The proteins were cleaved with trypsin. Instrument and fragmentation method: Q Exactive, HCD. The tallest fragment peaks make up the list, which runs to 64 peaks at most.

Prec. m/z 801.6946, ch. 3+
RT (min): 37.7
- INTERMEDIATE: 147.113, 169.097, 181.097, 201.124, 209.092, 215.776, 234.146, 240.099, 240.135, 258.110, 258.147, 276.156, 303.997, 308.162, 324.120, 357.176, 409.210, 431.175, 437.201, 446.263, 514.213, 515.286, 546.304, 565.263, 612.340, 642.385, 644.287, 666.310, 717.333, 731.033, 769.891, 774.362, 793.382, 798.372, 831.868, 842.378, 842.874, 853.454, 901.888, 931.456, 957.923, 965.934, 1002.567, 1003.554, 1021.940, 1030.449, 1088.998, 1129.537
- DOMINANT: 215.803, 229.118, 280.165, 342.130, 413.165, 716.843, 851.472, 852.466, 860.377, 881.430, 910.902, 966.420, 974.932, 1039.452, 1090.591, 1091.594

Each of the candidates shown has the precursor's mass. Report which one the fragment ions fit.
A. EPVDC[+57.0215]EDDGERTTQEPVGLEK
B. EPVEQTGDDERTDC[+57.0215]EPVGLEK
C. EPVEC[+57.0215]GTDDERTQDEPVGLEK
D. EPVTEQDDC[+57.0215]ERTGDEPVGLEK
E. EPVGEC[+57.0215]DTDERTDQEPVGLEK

B = EPVEQTGDDERTDC[+57.0215]EPVGLEK. Matched b and y ions stand at 6 for A, 13 for B, 7 for C, 7 for D and 6 for E.

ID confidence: 0.99
Peak assignments: 910.90 (y16^2), 860.38 (y15^2), 966.42 (y17-NH3^2), 716.84 (y12^2), 1039.45 (y18^2), 974.93 (y17^2), 229.12 (int VE), 642.39 (y6), 209.09 (b2-H2O), 1030.45 (y18-H2O^2), 147.11 (y1), 437.20 (b4-H2O), 774.36 (y13^2), 931.46 (y8), 446.26 (y4), 258.15 (y2-H2O), 1089.00 (y19^2), 276.16 (y2), 965.93 (y17-H2O^2), 666.31 (b6-H2O), 308.16 (b3-H2O), 240.10 (int EQ-H2O), 201.12 (int VE-CO), 565.26 (b5-H2O), 831.87 (y14^2), 357.18 (int VEQ), 901.89 (y16-H2O^2), 258.11 (int EQ)